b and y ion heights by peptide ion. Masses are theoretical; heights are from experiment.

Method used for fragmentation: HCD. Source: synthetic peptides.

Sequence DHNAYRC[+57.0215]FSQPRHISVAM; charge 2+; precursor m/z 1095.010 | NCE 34
253.093;8 "b2"
367.136;5 "b3"
438.173;4 "b4"
640.267;1 "b10²⁺"
657.339;3 "y6"
757.338;2 "b6"
766.844;4 "b12²⁺"
876.427;1 "y14²⁺"
910.493;8 "y8"
911.946;2 "y15²⁺"
968.967;2 "y16²⁺"
1020.484;5 "b17²⁺"
1037.497;100 "y17²⁺"
1125.583;2 "y10"
1272.652;1 "y11"
1279.527;3 "b10"

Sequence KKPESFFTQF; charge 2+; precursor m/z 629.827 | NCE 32
166.086;100 "y1"
257.197;32 "b2"
294.145;17 "y2"
395.193;12 "y3"
432.734;8 "b7²⁺"
483.293;8 "b4"
547.287;17 "b9²⁺"
717.393;35 "b6"
864.461;46 "b7"
905.404;8 "y7"
965.509;55 "b8"
1093.568;14 "b9"

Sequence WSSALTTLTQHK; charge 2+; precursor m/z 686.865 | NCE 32
147.113;8 "y1"
274.119;26 "b2"
284.172;33 "y2"
361.151;6 "b3"
412.230;10 "y3"
414.732;7 "y7²⁺"
432.188;6 "b4"
471.274;5 "y8²⁺"
506.793;6 "y9²⁺"
513.278;34 "y4"
545.272;10 "b5"
550.309;11 "y10²⁺"
593.825;12 "y11²⁺"
626.362;23 "y5"
646.320;2 "b6"
727.410;43 "y6"
747.367;2 "b7"
828.457;100 "y7"
860.451;12 "b8"
941.541;48 "y8"
1012.579;26 "y9"
1099.611;57 "y10"
1186.643;40 "y11"
1226.616;2 "b11"

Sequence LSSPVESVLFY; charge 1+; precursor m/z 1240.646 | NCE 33
201.123;10 "b2"
288.155;11 "b3"
329.150;38 "y2"
385.208;42 "b4"
442.234;8 "y3"
484.277;98 "b5"
613.319;71 "b6"
700.351;47 "b7"
799.420;100 "b8"
912.504;35 "b9"
953.498;11 "y8"
1059.572;5 "b10"

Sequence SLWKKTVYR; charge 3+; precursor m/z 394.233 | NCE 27
175.119;5 "y1"
201.123;14 "b2"
219.129;1 "y3²⁺"
269.653;2 "y4²⁺"
333.700;3 "y5²⁺"
338.182;22 "y2"
372.724;2 "b6²⁺"
387.203;1 "b3"
397.748;20 "y6²⁺"
437.251;18 "y3"
490.787;100 "y7²⁺"
515.298;1 "b4"
538.298;33 "y4"
547.329;11 "y8²⁺"
643.393;5 "b5"
666.393;57 "y5"
744.440;1 "b6"
794.488;12 "y6"

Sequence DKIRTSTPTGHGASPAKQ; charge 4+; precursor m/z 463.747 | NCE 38
147.076;100 "y1"
222.134;5 "y4²⁺"
244.129;9 "b2"
257.161;7 "b4²⁺"
265.650;3 "y5²⁺"
275.171;32 "y2"
307.685;2 "b5²⁺"
334.186;1 "b9³⁺"
346.208;7 "y3"
350.849;2 "y11³⁺"
351.201;6 "b6²⁺"
357.213;4 "b3"
398.209;4 "y8²⁺"
398.879;13 "b11³⁺"
401.725;9 "b7²⁺"
417.886;15 "b12³⁺"
426.720;3 "y9²⁺"
441.565;7 "b13³⁺"
443.261;28 "y4"
470.576;7 "b14³⁺"
477.244;5 "y10²⁺"
513.314;6 "b4"
525.770;8 "y11²⁺"
529.285;12 "b10²⁺"
530.293;15 "y5"
569.304;4 "b17³⁺"
576.294;2 "y12²⁺"
597.815;13 "b11²⁺"
601.330;3 "y6"
614.362;2 "b5"
626.326;28 "b12²⁺"
658.352;16 "y7"
661.844;17 "b13²⁺"
701.394;8 "b6"
705.360;31 "b14²⁺"
748.384;3 "y15²⁺"
789.405;3 "b16²⁺"
802.442;19 "b7"
852.432;2 "y9"
953.480;2 "y10"
1000.542;2 "b9"
1057.564;13 "b10"
1194.623;2 "b11"

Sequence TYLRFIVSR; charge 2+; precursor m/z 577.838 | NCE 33
175.119;100 "y1"
262.151;19 "y2"
265.118;71 "b2"
361.219;23 "y3"
378.202;9 "b3"
389.240;9 "y6²⁺"
397.732;3 "b6²⁺"
445.782;18 "y7²⁺"
474.303;28 "y4"
527.314;14 "y8²⁺"
534.303;28 "b4"
621.372;97 "y5"
681.372;15 "b5"
794.456;46 "b6"
890.557;2 "y7"
893.524;61 "b7"
980.556;45 "b8"

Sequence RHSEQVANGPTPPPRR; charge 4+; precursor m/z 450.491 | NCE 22
175.119;3 "y1"
255.625;10 "b4²⁺"
274.164;3 "y7³⁺"
294.167;3 "b2"
311.693;11 "y5²⁺"
319.654;52 "b5²⁺"
331.186;2 "y9³⁺"
354.865;2 "y10³⁺"
362.217;2 "y6²⁺"
369.188;56 "b6²⁺"
387.888;3 "y11³⁺"
393.195;2 "b11³⁺"
404.707;31 "b7²⁺"
410.743;19 "y7²⁺"
430.574;2 "y12³⁺"
439.254;34 "y8²⁺"
461.728;7 "b8²⁺"
490.239;10 "b9²⁺"
490.248;10 "b14³⁺"
496.275;100 "y9²⁺"
502.599;1 "y14³⁺"
510.242;10 "b4"
525.326;2 "y4"
531.794;94 "y10²⁺"
581.328;27 "y11²⁺"
589.289;2 "b11²⁺"
622.378;2 "y5"
638.300;27 "b5"
645.357;10 "y12²⁺"
709.879;2 "y13²⁺"
737.369;11 "b6"
808.406;3 "b7"
979.470;2 "b9"